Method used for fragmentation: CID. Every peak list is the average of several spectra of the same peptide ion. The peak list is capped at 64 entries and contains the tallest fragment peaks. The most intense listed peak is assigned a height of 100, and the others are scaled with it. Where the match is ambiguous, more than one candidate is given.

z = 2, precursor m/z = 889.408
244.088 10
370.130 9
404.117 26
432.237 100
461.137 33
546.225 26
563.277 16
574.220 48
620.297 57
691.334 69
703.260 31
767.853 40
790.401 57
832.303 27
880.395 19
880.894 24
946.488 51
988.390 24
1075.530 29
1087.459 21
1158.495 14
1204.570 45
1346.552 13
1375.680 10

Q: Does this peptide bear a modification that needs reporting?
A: Yes, it has carbamidomethylation on C3.

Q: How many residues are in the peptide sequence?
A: It contains 17 residues.

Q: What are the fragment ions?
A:
y4 432.24
y5 +M 563.28
y6 +G 620.30
y7 +A 691.33
y8 +V 790.40
y10 +GV 946.49
y11 +E 1075.53
y12 +E 1204.57
y15 2+ +C[Carbamidomethyl]GI 767.85
b2 +NE 244.09
b3 +C[Carbamidomethyl] 404.12
b4 +G 461.14
b5 +I 574.22
b6 +E 703.26
b7 +E 832.30
b9 +GV 988.39
b10 +V 1087.46
b11 +A 1158.50
b13 +GM 1346.55
a5 546.23
parent-H2O 2+ 880.40
parent-H2O 2+ iso1 880.89

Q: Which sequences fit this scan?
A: NEC[Carbamidomethyl]GIEEGVVAGMPSTK
Match confidence: 99%

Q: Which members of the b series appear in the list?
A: b2, b3, b4, b5, b6, b7, b9, b10, b11 and b13.

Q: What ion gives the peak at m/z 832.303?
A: The peak at m/z 832.303 is the ion b7, which here means the first 7 residues (NECGIEE), charge 1+.

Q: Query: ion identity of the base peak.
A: mz=432.237; ion=y4; description=the last 4 residues (PSTK), charge 1+

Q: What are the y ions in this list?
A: y4, y5, y6, y7, y8, y10, y11, y12 and y15.